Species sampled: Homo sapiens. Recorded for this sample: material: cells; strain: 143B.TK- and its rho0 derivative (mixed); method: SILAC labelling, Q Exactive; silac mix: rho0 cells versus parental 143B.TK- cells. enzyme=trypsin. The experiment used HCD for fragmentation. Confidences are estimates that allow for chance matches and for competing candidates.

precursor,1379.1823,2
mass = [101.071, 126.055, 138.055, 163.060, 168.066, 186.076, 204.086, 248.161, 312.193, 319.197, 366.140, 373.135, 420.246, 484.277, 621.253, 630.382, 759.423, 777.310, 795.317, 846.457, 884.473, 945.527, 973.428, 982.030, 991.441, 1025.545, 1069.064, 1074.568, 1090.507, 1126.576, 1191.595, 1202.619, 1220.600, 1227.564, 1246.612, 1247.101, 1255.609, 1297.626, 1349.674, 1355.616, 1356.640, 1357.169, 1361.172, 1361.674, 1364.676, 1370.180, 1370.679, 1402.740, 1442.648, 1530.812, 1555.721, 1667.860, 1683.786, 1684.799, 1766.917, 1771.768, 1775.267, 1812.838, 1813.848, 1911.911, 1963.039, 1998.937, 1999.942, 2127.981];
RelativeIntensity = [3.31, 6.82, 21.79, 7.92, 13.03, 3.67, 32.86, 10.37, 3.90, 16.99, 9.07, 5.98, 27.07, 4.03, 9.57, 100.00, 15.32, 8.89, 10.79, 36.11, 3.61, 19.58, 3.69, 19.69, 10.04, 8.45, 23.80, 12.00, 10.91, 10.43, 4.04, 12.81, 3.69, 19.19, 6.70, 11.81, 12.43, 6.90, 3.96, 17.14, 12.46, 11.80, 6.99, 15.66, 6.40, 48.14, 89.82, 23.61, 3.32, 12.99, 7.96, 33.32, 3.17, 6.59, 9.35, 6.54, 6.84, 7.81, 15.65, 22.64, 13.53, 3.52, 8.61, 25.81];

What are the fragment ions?
y2 at 248.161, y3 at 319.197, y4 at 420.246, y6 at 630.382, y7 at 759.423, y8 at 846.457, y9 at 945.527, y10 at 1074.568, y11 at 1202.619, y13 at 1402.740, y14 at 1530.812, y15 at 1667.860, y16 at 1766.917, y18 at 1963.039, y18²⁺ at 982.030, y19²⁺ at 1025.545, y20²⁺ at 1069.064, y21²⁺ at 1126.576, b5 at 621.253, b7 at 795.317, b9 at 991.441, b10 at 1090.507, b11 at 1227.564, b12 at 1355.616, b13 at 1442.648, b14 at 1555.721, b15 at 1683.786, b16 at 1812.838, b17 at 1911.911, b18 at 1998.937, b19 at 2127.981, b23²⁺ at 1255.609, b7-H2O at 777.310, b9-H2O at 973.428, b23-H2O²⁺ at 1246.612, b23-NH3²⁺ at 1247.101, b24-NH3²⁺ at 1297.626, precursor-H2O²⁺ at 1370.180, precursor-NH3²⁺ at 1370.679, PLT internal at 312.193, QED internal at 373.135, PLTAT internal at 484.277, imm. Q at 101.071, b16 iso1 at 1813.848

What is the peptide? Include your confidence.
TFQEDSSPVVHQSLQEVSEPLTATK (high)

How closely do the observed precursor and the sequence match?
Calculation gives m/z 1379.1825, hence an error of -0.2 ppm.

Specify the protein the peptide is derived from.
Tyrosine-protein phosphatase non-receptor type 14 (PTPN14, Q15678), residues 608 to 632.

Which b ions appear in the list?
b5, b7, b9, b10, b11, b12, b13, b14, b15, b16, b17, b18, b19 and b23.